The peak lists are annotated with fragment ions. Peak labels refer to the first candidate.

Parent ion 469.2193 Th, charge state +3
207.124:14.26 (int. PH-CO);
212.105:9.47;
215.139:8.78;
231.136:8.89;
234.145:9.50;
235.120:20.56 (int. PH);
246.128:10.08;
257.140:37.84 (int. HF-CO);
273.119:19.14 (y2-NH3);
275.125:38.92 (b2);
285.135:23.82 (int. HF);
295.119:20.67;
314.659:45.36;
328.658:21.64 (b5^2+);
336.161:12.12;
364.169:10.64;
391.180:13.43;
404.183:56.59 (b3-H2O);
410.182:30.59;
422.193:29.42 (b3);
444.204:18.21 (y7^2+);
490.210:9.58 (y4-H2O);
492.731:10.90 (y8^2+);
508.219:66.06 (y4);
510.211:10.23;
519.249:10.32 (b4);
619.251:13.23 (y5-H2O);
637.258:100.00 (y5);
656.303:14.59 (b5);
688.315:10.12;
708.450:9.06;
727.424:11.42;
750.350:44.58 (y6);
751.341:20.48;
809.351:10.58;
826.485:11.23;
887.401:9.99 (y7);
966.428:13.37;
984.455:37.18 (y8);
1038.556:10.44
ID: HHFPHIESMDR [99%]
Calculated monoisotopic mass: 1404.6357 Da
Mass error: +0.3 ppm
Backbone bonds with an ion: 6 of 10
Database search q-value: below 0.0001

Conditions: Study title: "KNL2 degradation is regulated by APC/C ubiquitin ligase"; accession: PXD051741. Origin (species): Arabidopsis thaliana. GS-tagged KNL2 was affinity-purified on IgG magnetic beads from PSB-D cell extracts, separated by SDS-PAGE, and the gel lanes were sliced and digested in-gel with trypsin. Peptides were run on a C18 nanoLC coupled to a maXis plus UHR-QTOF with DDA and CID. The sample: extract: IgG bead affinity purification, in-gel tryptic digest. The protease here was trypsin. The measurements were made on maXis.